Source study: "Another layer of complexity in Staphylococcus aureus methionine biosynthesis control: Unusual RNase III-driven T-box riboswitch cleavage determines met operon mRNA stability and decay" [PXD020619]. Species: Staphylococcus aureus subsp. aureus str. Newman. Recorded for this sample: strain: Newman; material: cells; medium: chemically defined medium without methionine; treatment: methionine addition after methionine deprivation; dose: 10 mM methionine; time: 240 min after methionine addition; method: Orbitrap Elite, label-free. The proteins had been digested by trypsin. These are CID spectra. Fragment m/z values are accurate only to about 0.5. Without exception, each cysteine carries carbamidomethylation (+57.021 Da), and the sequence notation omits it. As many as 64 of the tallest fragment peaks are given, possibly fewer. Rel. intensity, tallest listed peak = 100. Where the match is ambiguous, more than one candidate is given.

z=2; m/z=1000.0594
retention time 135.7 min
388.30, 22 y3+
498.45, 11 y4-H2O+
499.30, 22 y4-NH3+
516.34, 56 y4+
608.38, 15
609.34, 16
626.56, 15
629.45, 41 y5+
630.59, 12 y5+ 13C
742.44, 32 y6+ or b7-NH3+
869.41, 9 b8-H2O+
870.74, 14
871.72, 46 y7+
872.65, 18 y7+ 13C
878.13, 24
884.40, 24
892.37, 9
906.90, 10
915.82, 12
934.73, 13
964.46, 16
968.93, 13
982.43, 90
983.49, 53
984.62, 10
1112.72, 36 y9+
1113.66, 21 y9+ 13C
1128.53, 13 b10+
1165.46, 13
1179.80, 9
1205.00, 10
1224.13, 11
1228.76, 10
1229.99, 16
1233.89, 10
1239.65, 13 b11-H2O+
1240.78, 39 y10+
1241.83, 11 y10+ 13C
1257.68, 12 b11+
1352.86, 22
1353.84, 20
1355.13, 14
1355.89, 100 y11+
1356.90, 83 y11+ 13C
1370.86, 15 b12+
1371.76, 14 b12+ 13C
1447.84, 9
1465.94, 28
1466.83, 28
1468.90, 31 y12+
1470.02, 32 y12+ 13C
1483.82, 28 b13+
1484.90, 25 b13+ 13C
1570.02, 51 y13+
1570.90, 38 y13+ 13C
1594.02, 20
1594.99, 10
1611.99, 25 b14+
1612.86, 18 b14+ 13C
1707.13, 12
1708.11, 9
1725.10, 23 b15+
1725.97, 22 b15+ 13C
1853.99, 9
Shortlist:
1) TNTLTIDQLQELLQIQK, probability 99%
Elemental formula: C87H151N23O30
Monoisotopic mass: 1998.0997 Da
Mass error: +2.3 ppm
Share of listed intensity explained: 61%
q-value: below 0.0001
Protein's organism: Staphylococcus aureus
Residues the ladder does not order: T1-L4, L9-Q10, Q16-K17